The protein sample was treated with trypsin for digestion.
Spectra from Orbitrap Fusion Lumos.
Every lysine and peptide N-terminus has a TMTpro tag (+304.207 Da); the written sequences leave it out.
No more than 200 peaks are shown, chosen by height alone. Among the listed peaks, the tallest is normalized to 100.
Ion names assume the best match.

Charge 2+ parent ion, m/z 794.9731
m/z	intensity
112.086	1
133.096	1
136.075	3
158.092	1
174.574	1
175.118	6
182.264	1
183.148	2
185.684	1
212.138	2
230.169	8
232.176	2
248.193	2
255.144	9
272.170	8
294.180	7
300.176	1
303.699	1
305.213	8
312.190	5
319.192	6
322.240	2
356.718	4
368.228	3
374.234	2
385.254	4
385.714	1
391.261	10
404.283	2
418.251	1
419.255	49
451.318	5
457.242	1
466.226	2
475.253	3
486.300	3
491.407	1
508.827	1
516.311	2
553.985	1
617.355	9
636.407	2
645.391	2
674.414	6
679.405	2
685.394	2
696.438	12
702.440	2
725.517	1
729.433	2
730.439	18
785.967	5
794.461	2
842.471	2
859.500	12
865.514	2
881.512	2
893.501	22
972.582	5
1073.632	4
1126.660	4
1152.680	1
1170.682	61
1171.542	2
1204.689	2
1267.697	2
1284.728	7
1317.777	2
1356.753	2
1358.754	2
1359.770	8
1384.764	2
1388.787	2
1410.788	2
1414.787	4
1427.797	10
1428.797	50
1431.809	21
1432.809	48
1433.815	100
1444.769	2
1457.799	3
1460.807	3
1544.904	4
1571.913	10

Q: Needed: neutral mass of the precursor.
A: In daltons, 1587.932, from (m/z − 1.00728) × 2.

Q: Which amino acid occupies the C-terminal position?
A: Arginine, R.

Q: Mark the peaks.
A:
* 112.086 = Imm-R-NH3
* 136.075 = Imm-Y
* 158.092 = y1-NH3
* 175.118 = y1
* 255.144 = y2-NH3
* 272.170 = y2
* 294.180 = int PTI-H2O
* 305.213 = cleaved tag
* 312.190 = int PTI
* 368.228 = y3-NH3
* 385.254 = y3
* 391.261 = a1
* 419.255 = b1
* 475.253 = int PTIY
* 486.300 = y4
* 516.311 = b2
* 617.355 = b3
* 679.405 = y6-NH3
* 696.438 = y6
* 702.440 = a4
* 730.439 = b4
* 785.967 = parent-H2O^2+
* 842.471 = y7-NH3
* 859.500 = y7
* 893.501 = b5
* 972.582 = y8
* 1073.632 = y9
* 1152.680 = y10-H2O
* 1170.682 = y10
* 1204.689 = b8
* 1317.777 = b9

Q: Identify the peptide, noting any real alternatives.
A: NPTIYPLTLPR
Certainty: firm
Could also be: n/a

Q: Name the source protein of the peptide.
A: Ig-like domain-containing protein (Q9DCD9), residues 87 to 97; number of other genes with the same peptide: 3.

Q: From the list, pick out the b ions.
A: b1, b2, b3, b4, b5, b8 and b9.

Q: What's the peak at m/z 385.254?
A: The peak at m/z 385.254 is the ion y3, which here means the last 3 residues (LPR), charge 1+.

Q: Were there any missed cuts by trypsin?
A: Zero.